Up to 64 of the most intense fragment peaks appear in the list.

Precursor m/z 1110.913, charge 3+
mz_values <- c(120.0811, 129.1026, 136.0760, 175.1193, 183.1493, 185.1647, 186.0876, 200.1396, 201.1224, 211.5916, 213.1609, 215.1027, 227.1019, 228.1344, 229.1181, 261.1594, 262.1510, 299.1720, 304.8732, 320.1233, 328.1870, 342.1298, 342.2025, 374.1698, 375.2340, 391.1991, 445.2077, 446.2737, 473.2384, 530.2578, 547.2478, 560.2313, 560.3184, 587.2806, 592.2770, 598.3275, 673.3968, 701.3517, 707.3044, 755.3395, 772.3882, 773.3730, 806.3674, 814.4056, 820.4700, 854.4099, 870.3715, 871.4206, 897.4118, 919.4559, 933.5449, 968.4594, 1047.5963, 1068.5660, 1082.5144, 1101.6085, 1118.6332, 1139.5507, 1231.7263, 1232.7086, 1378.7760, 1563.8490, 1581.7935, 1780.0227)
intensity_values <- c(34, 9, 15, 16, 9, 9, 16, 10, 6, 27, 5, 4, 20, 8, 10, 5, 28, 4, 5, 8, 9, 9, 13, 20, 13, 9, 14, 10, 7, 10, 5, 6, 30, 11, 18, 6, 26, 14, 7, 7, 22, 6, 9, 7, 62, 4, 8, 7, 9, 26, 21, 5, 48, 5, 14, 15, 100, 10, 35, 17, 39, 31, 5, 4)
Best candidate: VIDPEFAFYGPIGFDVGQFIANLFLNALSR (prob. 0.99)
Modified residues: none; Elemental formula: C160H232N36O42; Protein match: Methylthioribose kinase (mtnK, O31663); Protein's organism: Bacillus subtilis
What each peak is: [(120.08, "imm F"), (136.08, "imm Y"), (175.12, "y1"), (185.16, "a2"), (186.09, "GQ internal"), (200.14, "NL-CO internal"), (201.12, "LS internal"), (213.16, "b2"), (215.10, "DV internal"), (227.10, "PE internal"), (228.13, "NL internal"), (229.12, "ID internal"), (261.16, "FI internal"), (262.15, "y2"), (299.17, "IAN internal"), (320.12, "GFD internal"), (328.19, "b3"), (342.13, "DPE internal"), (374.17, "PEF internal"), (375.23, "y3"), (445.21, "PEFA internal"), (446.27, "y4"), (530.26, "PIGFD internal"), (560.32, "y5"), (592.28, "PEFAF internal"), (673.40, "y6"), (701.35, "b6"), (755.34, "PEFAFY internal"), (772.39, "b7"), (820.47, "y7"), (919.46, "b8"), (933.54, "y8"), (1047.60, "y9"), (1082.51, "b9"), (1101.61, "y10-NH3"), (1118.63, "y10"), (1139.55, "b10"), (1231.73, "y11"), (1378.78, "y12"), (1563.85, "y14")]

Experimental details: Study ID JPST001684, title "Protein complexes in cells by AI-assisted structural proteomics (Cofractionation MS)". The specimen is from Bacillus subtilis subsp. subtilis str. 168. Sample details: strain: 168. Proteolysis was carried out with trypsin. The mass spectrometer was Q Exactive.